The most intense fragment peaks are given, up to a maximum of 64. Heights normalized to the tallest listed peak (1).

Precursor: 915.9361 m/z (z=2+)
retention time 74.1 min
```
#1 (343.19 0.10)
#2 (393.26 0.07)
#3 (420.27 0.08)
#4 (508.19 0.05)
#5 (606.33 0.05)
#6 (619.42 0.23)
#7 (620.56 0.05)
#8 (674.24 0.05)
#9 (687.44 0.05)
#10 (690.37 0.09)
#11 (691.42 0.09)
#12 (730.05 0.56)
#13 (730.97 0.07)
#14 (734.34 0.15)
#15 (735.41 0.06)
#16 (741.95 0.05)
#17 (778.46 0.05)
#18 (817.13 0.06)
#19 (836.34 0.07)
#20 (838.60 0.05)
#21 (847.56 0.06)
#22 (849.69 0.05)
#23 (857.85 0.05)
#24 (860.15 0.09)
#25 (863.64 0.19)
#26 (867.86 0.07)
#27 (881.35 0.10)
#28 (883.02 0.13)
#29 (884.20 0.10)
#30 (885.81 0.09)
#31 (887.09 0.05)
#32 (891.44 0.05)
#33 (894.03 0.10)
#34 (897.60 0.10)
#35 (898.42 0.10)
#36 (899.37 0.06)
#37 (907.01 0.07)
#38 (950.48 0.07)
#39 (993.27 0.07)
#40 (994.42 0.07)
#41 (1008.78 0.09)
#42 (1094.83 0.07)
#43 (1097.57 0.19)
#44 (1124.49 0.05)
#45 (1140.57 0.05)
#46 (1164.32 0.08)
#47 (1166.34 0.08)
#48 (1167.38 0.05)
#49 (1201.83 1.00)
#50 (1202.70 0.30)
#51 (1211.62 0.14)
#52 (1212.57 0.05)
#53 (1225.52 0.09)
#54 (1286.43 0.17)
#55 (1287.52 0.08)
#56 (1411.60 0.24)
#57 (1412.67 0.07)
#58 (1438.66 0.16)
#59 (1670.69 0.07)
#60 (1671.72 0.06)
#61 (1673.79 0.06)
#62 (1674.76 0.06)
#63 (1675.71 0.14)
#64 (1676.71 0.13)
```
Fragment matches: 393.26 (y3 +FAR), 508.19 (y4 +D), 734.34 (y6 +PE), 881.35 (y7 +F), 1124.49 (y9 +GW), 1225.52 (y10 +T), 1411.60 (y12 +GE), 420.27 (b1 +(tmtpro)-D), 606.33 (b3 +GE), 950.48 (b6 +TGW), 1097.57 (b7 +F), 1438.66 (b10 +PED), 907.01 (precursor-H2O 2+), 735.41 (y6 iso1), 1412.67 (y12 iso1)
Best match: (tmtpro)-DGETGWFPEDFAR - 99%
Modified residues: a TMTpro tag on the N-terminus
Molecular formula: C77[13C]7H116N18[15N]2O26
Bond coverage: 7 of 12
Protein match: Rho guanine nucleotide exchange factor 16 (ARHGEF16, Q5VV41)
Order not shown by the fragments: G2-E3, G5-W6, P8-E9, F11-R13

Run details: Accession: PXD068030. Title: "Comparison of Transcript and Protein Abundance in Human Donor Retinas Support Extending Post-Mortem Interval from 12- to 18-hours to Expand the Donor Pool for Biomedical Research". Sampled organism(s): Homo sapiens. The peptides result from digestion with trypsin. Acquisition details: instrument Orbitrap Eclipse, fragmentation CID. The fragment scans are low resolution (about ±0.5 m/z).